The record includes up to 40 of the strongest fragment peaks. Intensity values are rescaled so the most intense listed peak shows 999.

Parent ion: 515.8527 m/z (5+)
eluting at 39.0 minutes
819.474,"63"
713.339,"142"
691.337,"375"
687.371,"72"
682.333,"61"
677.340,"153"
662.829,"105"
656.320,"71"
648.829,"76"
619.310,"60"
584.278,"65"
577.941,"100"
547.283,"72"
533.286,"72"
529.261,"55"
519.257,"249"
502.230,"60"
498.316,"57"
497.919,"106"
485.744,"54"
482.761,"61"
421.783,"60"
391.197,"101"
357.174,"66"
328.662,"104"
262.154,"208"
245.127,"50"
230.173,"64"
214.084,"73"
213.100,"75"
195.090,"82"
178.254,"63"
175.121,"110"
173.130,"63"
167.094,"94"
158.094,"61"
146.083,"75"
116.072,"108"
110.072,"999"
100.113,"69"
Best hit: (tmt)-SSSRGPYESGSGHSSGLGHQESR (confidence 0.99)
Formula: C101[13C]4H164N35[15N]O40
Error: +10.1 ppm
Backbone bonds with an ion: 13 of 22
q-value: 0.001
Species: Homo sapiens
Precursor neutral mass: 2574.227 Da
Order not shown by the fragments: S1-Y7, S9-G10, S15-L17
Fragment assignments:
H immonium	110.072
y1-NH3	158.094
internal GH-CO	167.094
y1	175.121
internal GH	195.090
cleaved tag	230.173
y2-NH3	245.127
y2	262.154
y5²⁺	328.662
y6²⁺	357.174
y3	391.197
b7²⁺	482.761
y9²⁺	485.744
y4-NH3	502.230
y4	519.257
y10²⁺	529.261
b8²⁺	547.283
b10²⁺	619.310
y5	656.320
b11²⁺	662.829
b12-H2O²⁺	682.333
b5-NH3	687.371
b12²⁺	691.337
y6	713.339

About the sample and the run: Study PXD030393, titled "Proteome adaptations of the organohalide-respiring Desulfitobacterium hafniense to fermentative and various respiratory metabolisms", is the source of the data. organism=Desulfitobacterium hafniense DCB-2. Recorded for this sample: strain: DCB-2; material: cells; extract: OFF-Gel peptide fraction; fraction: 10. Proteolytic enzyme: trypsin. Spectra were recorded on Orbitrap Fusion Lumos using HCD fragmentation.